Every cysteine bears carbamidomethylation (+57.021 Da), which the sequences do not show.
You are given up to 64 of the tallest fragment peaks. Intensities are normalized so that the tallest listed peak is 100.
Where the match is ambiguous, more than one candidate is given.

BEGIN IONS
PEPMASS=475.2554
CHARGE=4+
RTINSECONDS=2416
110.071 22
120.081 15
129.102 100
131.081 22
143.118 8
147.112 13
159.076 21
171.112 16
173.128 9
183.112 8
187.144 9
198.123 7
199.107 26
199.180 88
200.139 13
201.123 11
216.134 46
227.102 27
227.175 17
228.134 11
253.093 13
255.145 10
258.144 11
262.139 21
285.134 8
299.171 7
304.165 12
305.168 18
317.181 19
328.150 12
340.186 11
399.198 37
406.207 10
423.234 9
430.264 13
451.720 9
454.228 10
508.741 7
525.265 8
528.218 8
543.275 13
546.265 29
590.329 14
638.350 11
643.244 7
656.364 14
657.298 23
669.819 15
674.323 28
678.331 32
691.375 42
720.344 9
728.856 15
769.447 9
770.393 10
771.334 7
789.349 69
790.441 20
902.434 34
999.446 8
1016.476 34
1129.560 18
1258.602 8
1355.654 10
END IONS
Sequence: LLSKTPELNLDQFHDK
Conf.: near certain
Mods: none
Elemental formula: C85H136N22O27
Theoretical neutral mass: 1896.9945 Da
Precursor error: -1.1 ppm
Bond coverage: 13 of 15
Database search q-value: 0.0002
Protein match: Calnexin (CANX, P27824)
Organism: Homo sapiens
What each peak is: 110.071 is immonium H | 120.081 is immonium F | 129.102 is y_1-H2O+ | 147.112 is y_1+ | 171.112 is internal-TP-CO | 173.128 is internal-LS-CO | 183.112 is internal-LS-H2O | 198.123 is internal-SK-H2O | 199.107 is internal-TP | 199.180 is a_2+ | 200.139 is internal-LN-CO | 201.123 is internal-LS | 216.134 is internal-SK | 227.102 is internal-PE | 227.175 is b_2+ | 228.134 is internal-LN | 253.093 is internal-HD | 262.139 is y_2+ | 285.134 is internal-FH | 299.171 is internal-SKT-H2O | 317.181 is internal-SKT | 328.150 is internal-TPE | 340.186 is internal-PEL | 399.198 is y_3+ | 430.264 is internal-LSKT | 451.720 is y_7++ | 454.228 is internal-PELN | 508.741 is y_8++ | 528.218 is internal-DQFH | 546.265 is y_4+ | 657.298 is y_5-NH3+ | 669.819 is y_11-NH3++ | 674.323 is y_5+ | 678.331 is y_11++ | 720.344 is y_12-NH3++ | 728.856 is y_12++ | 769.447 is b_7+ | 771.334 is y_6-H2O+ | 789.349 is y_6+ | 902.434 is y_7+ | 999.446 is y_8-NH3+ | 1016.476 is y_8+ | 1129.560 is y_9+ | 1258.602 is y_10+ | 1355.654 is y_11+

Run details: Origin (species): Homo sapiens. Conditions of this sample: material: right atrium biopsy; clinical group: mitral valve regurgitation; fraction: 12. The peptides result from digestion with trypsin. The instrument in this experiment was Q Exactive; ions were fragmented by HCD.